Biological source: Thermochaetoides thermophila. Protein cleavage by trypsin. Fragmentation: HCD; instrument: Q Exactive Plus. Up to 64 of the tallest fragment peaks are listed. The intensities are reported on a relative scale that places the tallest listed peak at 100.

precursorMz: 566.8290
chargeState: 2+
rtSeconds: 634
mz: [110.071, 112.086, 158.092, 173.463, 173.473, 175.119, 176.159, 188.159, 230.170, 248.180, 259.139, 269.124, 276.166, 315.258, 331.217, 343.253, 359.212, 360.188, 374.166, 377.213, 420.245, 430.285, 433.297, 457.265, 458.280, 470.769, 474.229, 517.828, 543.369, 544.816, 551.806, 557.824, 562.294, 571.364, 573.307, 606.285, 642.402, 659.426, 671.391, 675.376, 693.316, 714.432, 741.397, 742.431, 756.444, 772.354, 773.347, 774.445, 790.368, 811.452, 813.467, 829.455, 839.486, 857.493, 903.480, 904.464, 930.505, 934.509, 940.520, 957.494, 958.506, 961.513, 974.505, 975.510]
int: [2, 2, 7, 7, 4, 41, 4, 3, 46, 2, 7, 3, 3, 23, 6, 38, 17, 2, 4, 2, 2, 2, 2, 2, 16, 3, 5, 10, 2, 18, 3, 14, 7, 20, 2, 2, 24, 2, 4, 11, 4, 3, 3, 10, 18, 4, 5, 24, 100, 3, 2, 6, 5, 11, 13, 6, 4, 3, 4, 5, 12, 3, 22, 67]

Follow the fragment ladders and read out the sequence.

Precursor at m/z 566.8290 and 2+, hence neutral mass 1131.643 Da.

Beginning at water plus a proton (19.018), read the y ions from the C-terminus:
y1 175.119: +156.101 = R
y2 276.166: +101.047 = T
y3 377.213: +101.047 = T
y5 562.294: +185.081 = a gap that could be A + N, or G + Q
y6 675.376: +113.082 = L/I
y7 774.445: +99.069 = V
How far from the last y ion to MH+? 358.21 = E with the terminal +229.16

b series, reading in from the N-terminus, initial value a proton (1.007):
b1 359.212: +358.205 = E with the terminal +229.16
b2 458.280: +99.068 = V
b3 571.364: +113.084 = L/I
b4 642.402: +71.038 = A
b5 756.444: +114.042 = N
b6 857.493: +101.049 = T
The gap from the last b ion to the whole peptide (MH+, less water) is 257.15, which corresponds to a gap that could be R + T

[+229.1629]-EVIANTTR matches; calculated mass 1131.645 Da. Caveat: nothing in these steps tells L from I.

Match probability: 0.99
Ions assigned: 175.119 (y1), 276.166 (y2), 377.213 (y3), 562.294 (y5), 675.376 (y6), 774.445 (y7), 359.212 (b1), 458.280 (b2), 571.364 (b3), 642.402 (b4), 756.444 (b5), 857.493 (b6), 158.092 (y1-NH3), 259.139 (y2-NH3), 360.188 (y3-NH3), 474.229 (y4-NH3), 839.486 (b6-H2O), 940.520 (b7-H2O), 331.217 (a1), 430.285 (a2), 543.369 (a3), 557.824 (prec-H2O++), 112.086 (immonium R-NH3), 230.170 (cleaved tag)
Likely interfering peptide: [+229.1629]-LPSSGASER (2+, m/z 566.81): 606.285 (y6), 671.391 (b5), 693.316 (y7), 742.431 (b6), 790.368 (y8), 829.455 (b7), 958.506 (b8)